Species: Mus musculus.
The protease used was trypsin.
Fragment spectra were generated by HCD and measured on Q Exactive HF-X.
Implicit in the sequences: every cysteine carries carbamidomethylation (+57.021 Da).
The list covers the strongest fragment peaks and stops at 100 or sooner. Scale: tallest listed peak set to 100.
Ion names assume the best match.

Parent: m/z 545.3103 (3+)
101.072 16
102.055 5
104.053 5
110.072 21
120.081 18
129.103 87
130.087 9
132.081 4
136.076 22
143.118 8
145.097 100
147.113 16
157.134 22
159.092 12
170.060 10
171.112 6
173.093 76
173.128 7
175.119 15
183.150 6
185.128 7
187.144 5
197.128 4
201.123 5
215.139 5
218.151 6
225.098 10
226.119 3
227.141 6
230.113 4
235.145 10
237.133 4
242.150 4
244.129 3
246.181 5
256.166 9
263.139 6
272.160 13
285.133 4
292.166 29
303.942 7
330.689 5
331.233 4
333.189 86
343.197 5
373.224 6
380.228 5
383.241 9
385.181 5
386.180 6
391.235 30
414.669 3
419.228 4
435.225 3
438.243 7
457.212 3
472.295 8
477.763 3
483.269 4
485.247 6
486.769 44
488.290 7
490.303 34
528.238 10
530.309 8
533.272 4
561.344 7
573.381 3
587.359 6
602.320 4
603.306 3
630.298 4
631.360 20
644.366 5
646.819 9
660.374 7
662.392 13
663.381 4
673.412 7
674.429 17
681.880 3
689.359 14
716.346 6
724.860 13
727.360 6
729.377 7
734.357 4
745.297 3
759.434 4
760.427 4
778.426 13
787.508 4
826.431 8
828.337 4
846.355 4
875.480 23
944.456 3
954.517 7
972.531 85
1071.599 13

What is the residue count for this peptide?
Number of residues: 14.

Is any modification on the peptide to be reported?
None to report.

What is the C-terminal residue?
K = lysine.

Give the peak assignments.
147.113 = y(1) +K; 246.181 = y(2) +V; 383.241 = y(3) +H; 530.309 = y(4) +F; 631.360 = y(5) +T; 778.426 = y(6) +F; 875.480 = y(7) +P; 438.243 = y(7) 2+; 972.531 = y(8) +P; 486.769 = y(8) 2+; 1071.599 = y(9) +V; 681.880 = y(11) 2+ +YK; 173.093 = b(2) +TA; 272.160 = b(3) +V; 435.225 = b(4) +Y; 662.392 = b(6) +KV; 759.434 = b(7) +P; 380.228 = b(7) 2+; 129.103 = y(1)-H2O; 130.087 = y(1)-NH3; 954.517 = y(8)-H2O; 477.763 = y(8)-H2O 2+; 145.097 = a(2); 143.118 = internal AV-CO; 171.112 = internal AV; 197.128 = internal VP; 235.145 = internal VY-CO; 237.133 = internal HV; 263.139 = internal VY; 285.133 = internal FH; 292.166 = internal YK; 386.180 = internal TFH; 391.235 = internal VYK; 488.290 = internal YKVP; 490.303 = internal VYKV; 727.360 = internal PPFTFH; 729.377 = internal PFTFHV; 110.072 = imm H; 120.081 = imm F; 136.076 = imm Y

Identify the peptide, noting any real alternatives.
TAVYKVPPFTFHVK
Posterior probability: 99%

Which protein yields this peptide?
Caveolae-associated protein 1 (Cavin1, O54724), residues 315 to 328.